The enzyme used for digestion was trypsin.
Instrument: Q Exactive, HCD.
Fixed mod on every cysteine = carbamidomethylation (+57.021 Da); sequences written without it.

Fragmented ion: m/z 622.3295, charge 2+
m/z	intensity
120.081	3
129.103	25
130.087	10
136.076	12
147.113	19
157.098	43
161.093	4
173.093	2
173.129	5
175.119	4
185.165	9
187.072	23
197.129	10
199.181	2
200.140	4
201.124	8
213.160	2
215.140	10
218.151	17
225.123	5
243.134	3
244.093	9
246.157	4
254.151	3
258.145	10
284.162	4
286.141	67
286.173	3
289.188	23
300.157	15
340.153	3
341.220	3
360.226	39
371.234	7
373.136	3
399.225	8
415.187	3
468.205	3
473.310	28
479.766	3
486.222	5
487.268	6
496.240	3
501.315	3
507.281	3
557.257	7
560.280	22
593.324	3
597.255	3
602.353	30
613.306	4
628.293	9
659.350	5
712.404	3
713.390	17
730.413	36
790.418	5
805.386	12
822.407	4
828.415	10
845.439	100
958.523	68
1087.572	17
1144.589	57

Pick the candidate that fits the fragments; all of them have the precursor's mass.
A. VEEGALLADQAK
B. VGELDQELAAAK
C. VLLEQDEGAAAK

B
Series b and y, matched ions: 5 for A, 15 for B and 6 for C.

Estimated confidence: 0.99
Annotation: 147.113 [y1 +K], 218.151 [y2 +A], 289.188 [y3 +A], 360.226 [y4 +A], 473.310 [y5 +L], 602.353 [y6 +E], 730.413 [y7 +Q], 845.439 [y8 +D], 958.523 [y9 +L], 479.766 [y9++], 1087.572 [y10 +E], 1144.589 [y11 +G], 157.098 [b2 +VG], 286.141 [b3 +E], 399.225 [b4 +L], 130.087 [y1-NH3], 200.140 [y2-H2O], 201.124 [y2-NH3], 712.404 [y7-H2O], 713.390 [y7-NH3], 828.415 [y8-NH3], 496.240 [b5-H2O], 129.103 [a2], 258.145 [a3], 187.072 [internal-GE], 215.140 [internal-EL-CO], 225.123 [internal-EL-H2O], 243.134 [internal-EL], 244.093 [internal-DQ], 300.157 [internal-GEL], 373.136 [internal-DQE], 415.187 [internal-GELD], 486.222 [internal-ELDQ]